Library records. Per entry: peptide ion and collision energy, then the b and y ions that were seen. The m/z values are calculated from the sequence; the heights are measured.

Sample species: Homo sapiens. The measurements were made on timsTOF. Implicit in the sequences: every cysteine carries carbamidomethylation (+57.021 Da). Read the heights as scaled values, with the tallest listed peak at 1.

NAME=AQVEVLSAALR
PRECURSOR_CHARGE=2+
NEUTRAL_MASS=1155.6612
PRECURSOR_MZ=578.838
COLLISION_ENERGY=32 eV
m/z (Th)  I(rel)    label
299.171   0.39      b3
359.240   0.24      y3
428.214   0.54      b4
517.309   0.46      y5
527.282   0.10      b5
630.393   1.00      y6
727.398   0.09      b7
729.462   0.29      y7
858.504   0.98      y8
957.573   0.75      y9
END

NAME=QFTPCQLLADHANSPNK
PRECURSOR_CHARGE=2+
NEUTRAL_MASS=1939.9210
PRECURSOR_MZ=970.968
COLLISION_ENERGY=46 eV
m/z (Th)  I(rel)    label
261.156   1.00      y2
276.134   0.94      b2
358.208   0.66      y3
377.182   0.87      b3
445.241   0.48      y4
559.283   0.82      y5
630.321   0.30      y6
634.265   0.53      b5
767.379   0.14      y7
882.406   0.47      y8
953.444   0.75      y9
1059.529  0.64      b9
1066.528  0.59      y10
1174.556  0.25      b10
1179.612  0.53      y11
END

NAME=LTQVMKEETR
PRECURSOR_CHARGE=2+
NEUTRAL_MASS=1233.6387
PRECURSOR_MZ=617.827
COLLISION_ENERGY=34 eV
m/z (Th)  I(rel)    label
276.167   0.28      y2
405.209   0.56      y3
442.266   0.49      b4
534.252   0.82      y4
662.347   1.00      y5
793.387   0.83      y6
892.456   0.45      y7
1020.514  0.79      y8
END